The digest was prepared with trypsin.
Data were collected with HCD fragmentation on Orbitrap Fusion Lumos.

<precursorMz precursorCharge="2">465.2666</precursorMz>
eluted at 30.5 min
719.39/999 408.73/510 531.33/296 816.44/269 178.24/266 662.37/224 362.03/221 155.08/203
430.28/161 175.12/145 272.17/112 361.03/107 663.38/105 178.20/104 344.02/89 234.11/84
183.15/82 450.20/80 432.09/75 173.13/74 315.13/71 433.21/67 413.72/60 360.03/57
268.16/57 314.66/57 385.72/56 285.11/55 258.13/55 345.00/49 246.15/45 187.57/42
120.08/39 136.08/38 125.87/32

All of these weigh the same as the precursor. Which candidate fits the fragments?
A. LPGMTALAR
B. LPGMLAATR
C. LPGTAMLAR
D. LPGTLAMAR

Best fit: A
The b and y ion matches total 9 for A, 7 for B, 7 for C and 7 for D.

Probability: 0.99
Identified fragments: 155.08 int. PG, 175.12 y1, 183.15 a2, 246.15 y2, 268.16 b3, 408.73 y8++, 430.28 y4, 531.33 y5, 662.37 y6, 719.39 y7, 816.44 y8